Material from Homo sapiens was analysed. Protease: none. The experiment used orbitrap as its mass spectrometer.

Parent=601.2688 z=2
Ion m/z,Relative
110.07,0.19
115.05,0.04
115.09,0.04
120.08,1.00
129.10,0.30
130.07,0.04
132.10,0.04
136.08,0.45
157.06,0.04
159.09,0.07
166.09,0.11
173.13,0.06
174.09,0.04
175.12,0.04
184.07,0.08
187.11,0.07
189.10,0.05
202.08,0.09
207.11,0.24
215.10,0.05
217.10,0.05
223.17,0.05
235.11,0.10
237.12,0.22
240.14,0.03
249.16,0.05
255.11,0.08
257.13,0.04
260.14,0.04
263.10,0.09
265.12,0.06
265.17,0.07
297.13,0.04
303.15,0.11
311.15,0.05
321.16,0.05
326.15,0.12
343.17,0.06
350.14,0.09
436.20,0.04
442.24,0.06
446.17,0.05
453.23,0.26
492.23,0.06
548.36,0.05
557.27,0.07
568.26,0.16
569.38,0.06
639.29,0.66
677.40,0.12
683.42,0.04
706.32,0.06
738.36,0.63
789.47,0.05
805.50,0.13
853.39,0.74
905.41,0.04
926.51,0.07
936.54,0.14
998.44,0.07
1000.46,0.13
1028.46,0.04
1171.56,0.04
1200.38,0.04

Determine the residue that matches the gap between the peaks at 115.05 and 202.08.
Gap: 87.03 | Match: serine (S) | Residue mass: 87.03

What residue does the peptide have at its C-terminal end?
Phenylalanine (F).

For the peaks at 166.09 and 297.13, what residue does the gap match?
The distance between the peaks is 131.04, which fits the residue mass of methionine (M), 131.04.

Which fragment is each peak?
166.09	y1
297.13	y2
453.23	y3
568.26	y4
639.29	y5
738.36	y6
853.39	y7
1000.46	y8
115.05	b2
202.08	b3
905.41	b9
436.20	y3-17
311.15	y5-18^2+
184.07	b3-18
446.17	b5-18
174.09	a3
187.11	internal DV-28
207.11	internal SF-28
215.10	internal DV
217.10	internal SF-18
235.11	internal SF
263.10	internal FD
343.17	internal ADR
350.14	internal SFD
442.24	internal VADR
120.08	imm(F)

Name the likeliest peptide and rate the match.
GGSFDVADRMF, 99%

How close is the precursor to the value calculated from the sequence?
Expected m/z 601.2690; deviation -0.3 ppm.

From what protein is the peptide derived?
WD repeat- and FYVE domain-containing protein 4 (WDFY4, Q6ZS81), residues 2660 to 2670.